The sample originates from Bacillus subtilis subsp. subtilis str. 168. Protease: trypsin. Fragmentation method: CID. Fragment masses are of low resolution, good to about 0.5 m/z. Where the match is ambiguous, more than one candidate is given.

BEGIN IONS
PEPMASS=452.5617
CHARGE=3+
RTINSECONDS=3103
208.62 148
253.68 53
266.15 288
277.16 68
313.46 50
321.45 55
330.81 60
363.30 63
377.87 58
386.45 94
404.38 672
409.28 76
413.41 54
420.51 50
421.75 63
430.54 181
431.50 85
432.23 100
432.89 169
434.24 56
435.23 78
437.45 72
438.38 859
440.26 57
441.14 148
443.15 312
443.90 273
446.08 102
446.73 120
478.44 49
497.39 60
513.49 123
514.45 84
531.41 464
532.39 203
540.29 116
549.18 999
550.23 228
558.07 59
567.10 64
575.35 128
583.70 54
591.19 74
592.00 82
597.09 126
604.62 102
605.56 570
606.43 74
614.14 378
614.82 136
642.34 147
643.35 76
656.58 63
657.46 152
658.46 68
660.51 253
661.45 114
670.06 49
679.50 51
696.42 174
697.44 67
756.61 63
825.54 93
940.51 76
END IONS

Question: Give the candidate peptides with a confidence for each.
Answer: [Carbamyl]-YRGEFEDRLK - 0.90

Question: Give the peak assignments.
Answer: 549.18 is b(4) or b(8)^2 | 404.38 is y(6)^2 | 605.56 is b(9)^2 | 531.41 is y(4) | 660.51 is y(5) | 532.39 is y(4) isotope | 696.42 is b(5) | 575.35 is y(9)^2 | 513.49 is y(4)-H2O | 446.73 is prec-H2O^3 | 661.45 is y(5) isotope | 825.54 is b(6) | 940.51 is b(7) | 697.44 is b(5) isotope | 363.30 is b(2) | 497.39 is y(8)^2 | 330.81 is y(5)^2 | 413.41 is b(6)^2

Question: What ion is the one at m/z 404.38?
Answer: The ion y(6)^2 gives the peak at m/z 404.38; it corresponds to the last 6 residues (FEDRLK), charge 2+.

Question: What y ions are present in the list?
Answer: y4, y5, y6, y8 and y9.

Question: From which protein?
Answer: Negative regulator of genetic competence ClpC/MecB (clpC, P37571), residues 253 to 262.